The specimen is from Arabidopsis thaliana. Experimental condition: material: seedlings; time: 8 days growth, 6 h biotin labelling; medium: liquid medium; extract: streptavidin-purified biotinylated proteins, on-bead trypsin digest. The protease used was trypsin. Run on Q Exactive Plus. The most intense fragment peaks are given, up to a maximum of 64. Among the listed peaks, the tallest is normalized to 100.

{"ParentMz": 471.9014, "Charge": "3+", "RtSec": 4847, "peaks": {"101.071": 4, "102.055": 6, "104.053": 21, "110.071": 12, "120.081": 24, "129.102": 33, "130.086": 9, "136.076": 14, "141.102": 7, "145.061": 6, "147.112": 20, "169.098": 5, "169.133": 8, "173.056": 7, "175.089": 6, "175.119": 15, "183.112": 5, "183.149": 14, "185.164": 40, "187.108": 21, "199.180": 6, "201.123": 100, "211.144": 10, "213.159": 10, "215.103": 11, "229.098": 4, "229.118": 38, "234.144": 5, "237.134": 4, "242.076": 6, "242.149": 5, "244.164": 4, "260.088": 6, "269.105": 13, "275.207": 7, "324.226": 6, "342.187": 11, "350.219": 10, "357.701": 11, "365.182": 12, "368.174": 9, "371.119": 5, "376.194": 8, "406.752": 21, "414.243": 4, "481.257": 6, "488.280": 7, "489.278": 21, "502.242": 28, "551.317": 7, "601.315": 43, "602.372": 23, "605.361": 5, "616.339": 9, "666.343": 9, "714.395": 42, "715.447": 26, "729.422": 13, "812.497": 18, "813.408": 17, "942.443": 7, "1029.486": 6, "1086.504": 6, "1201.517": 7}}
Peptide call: IVDGSEFDEFKK
Match probability: 0.99
Modifications: none; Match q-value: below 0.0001; Observed mass: 1412.682 Da; Residues whose order the peaks leave open: I1-V2, E9-F10
Fragment ions: y1 (147.112), y2 (275.207), y4 (551.317), y5 (666.343), y6 (813.408), y7 (942.443), y8 (1029.486), y9 (1086.504), b2 (213.159), y1-H2O (129.102), y1-NH3 (130.086), a2 (185.164), immonium E (102.055), immonium F (120.081)